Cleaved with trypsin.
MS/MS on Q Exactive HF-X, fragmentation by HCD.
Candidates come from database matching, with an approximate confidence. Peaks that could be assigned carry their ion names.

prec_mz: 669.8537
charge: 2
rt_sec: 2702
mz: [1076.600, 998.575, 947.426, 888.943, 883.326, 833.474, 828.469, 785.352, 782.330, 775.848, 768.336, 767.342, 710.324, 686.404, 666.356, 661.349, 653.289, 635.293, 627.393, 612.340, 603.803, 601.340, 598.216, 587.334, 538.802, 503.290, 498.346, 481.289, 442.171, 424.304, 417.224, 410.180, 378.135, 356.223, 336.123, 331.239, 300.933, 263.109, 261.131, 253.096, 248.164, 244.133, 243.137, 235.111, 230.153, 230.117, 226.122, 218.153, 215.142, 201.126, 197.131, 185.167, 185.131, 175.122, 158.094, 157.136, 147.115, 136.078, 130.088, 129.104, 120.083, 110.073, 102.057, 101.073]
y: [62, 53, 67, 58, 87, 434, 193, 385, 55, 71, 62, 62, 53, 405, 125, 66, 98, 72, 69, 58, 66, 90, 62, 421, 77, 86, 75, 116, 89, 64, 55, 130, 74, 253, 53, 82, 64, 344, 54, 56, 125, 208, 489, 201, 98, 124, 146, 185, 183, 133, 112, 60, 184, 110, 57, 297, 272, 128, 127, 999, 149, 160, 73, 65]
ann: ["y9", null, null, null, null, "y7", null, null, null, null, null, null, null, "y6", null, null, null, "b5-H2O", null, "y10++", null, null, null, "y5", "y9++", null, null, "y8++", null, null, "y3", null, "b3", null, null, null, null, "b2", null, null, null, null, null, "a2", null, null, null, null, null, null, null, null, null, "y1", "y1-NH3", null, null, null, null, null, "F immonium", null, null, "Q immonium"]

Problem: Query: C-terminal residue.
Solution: The residue is arginine (R).

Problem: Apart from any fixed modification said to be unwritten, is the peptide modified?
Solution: No modifications to list.

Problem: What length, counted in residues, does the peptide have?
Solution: Its length is 11 residues.

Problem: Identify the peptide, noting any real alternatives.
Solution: DFDKFVGLQNR
How sure: very high, 99%
Other candidates: none found